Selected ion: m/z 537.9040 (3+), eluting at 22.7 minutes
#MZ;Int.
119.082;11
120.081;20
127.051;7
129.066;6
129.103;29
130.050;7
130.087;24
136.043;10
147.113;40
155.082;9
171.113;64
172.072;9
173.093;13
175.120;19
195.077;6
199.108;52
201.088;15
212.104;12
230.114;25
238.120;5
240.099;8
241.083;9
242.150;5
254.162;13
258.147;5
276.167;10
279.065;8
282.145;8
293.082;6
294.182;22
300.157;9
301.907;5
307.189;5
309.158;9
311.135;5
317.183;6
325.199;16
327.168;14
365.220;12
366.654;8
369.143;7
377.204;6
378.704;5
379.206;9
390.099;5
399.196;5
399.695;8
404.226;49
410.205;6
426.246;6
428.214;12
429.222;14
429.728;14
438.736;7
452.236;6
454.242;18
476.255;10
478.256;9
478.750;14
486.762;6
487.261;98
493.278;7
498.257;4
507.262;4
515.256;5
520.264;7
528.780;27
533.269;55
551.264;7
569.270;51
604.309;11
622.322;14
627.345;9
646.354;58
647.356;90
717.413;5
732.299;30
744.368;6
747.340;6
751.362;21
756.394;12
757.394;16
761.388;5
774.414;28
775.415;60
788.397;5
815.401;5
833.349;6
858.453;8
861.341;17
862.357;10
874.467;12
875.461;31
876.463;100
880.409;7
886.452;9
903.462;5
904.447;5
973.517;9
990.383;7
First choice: RPAEDM(diox)EEEQAFK (prob. 0.90)
Modified residues: dioxidation on M6 | Molecular formula: C66H102N18O27S | Calculated mass: 1610.6883 Da | Share of listed intensity explained: 24% | Bonds covered: 11 of 12 | Measured neutral mass: 1610.690 Da
Labelled peaks: {"147.11": "y(1)", "294.18": "y(2)", "365.22": "y(3)", "493.28": "y(4)", "622.32": "y(5)", "751.36": "y(6)", "880.41": "y(7)", "254.16": "b(2)", "325.20": "b(3)", "454.24": "b(4)", "569.27": "b(5)", "732.30": "b(6)", "366.65": "b(6)(2+)", "861.34": "b(7)", "990.38": "b(8)", "129.10": "y(1)-18", "130.09": "y(1)-17", "476.26": "y(4)-17", "604.31": "y(5)-18", "307.19": "b(3)-18", "551.26": "b(5)-18", "426.25": "a(4)", "833.35": "a(7)", "120.08": "Imm-F"}

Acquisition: Species: Homo sapiens. Sample conditions: time: 1 h; method: label-free. The proteins underwent trypsin digestion. The fragments were produced by HCD.